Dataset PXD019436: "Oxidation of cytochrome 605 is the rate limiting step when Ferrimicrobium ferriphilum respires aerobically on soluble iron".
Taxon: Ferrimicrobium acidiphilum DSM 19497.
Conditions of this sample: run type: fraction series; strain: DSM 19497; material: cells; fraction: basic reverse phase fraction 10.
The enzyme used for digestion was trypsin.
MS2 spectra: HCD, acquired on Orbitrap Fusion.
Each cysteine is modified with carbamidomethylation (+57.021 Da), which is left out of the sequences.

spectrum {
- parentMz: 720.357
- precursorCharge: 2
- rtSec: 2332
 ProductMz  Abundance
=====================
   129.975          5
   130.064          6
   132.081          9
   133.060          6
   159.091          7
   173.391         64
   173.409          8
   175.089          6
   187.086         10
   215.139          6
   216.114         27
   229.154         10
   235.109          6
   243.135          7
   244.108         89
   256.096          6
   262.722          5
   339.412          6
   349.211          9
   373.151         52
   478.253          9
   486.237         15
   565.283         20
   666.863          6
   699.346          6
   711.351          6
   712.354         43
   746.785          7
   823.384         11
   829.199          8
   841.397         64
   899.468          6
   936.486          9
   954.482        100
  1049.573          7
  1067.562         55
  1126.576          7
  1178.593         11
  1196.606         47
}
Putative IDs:
1) GWEILEFSETTK, probability 99%
Modifications: none
Formula: C66H98N14O22
Calculated mass: 1438.6980 Da
Explained intensity: 75%
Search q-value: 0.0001
Organism: Ferrimicrobium acidiphilum
Peak labels: 159.09 immonium W; 215.14 internal-EI-CO; 216.11 a2+; 235.11 internal-FS; 243.14 internal-EI; 244.11 b2+; 349.21 y3+; 373.15 b3+; 478.25 y4+; 486.24 b4+; 565.28 y5+; 711.35 parent-H2O++; 712.35 y6+; 823.38 y7-H2O+; 841.40 y7+; 954.48 y8+; 1067.56 y9+; 1178.59 y10-H2O+; 1196.61 y10+